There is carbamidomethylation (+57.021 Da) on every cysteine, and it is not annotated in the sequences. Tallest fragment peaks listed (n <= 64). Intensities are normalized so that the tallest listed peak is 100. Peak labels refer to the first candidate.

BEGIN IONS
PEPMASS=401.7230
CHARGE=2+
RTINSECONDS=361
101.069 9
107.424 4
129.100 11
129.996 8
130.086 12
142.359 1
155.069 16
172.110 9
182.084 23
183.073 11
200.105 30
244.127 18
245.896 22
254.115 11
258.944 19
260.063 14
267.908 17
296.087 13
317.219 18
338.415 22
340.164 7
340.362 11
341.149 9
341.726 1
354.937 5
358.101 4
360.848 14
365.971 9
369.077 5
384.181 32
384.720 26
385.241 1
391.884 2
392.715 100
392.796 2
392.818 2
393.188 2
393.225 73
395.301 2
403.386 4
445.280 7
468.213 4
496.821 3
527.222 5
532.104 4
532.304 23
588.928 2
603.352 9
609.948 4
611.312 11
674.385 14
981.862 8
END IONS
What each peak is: 317.219 y3 +GLK, 445.280 y4 +Q, 532.304 y5 +S, 603.352 y6 +A, 674.385 y7 +A, 200.105 b2 +QA, 130.086 y1-NH3, 254.115 b3-NH3, 340.164 b4-H2O, 341.149 b4-NH3, 468.213 b5-H2O, 172.110 a2, 392.715 parent-H2O++
Putative peptide: QAASQGLK, 0.99
Molecular formula: C33H59N11O12; Theoretical neutral mass: 801.4345 Da; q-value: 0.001; Stretches of unproven order: G6-K8

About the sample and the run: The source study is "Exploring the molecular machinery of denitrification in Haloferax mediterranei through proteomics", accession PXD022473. Sample species: Haloferax mediterranei ATCC 33500. Experimental condition: strain: R-4 (ATCC 33500); material: membrane fraction (detergent micelles); genotype: wild type; treatment: anaerobic with 50 mM nitrate (denitrifying); time: 6 days anaerobic incubation; medium: 20% salt water with 0.5% yeast extract; extract: Triton X-100 solubilised membrane proteins; method: reversed-phase peptide LC, positive ESI QTOF, Auto MS/MS. The digestion used trypsin. Note that fragmentation was by CID.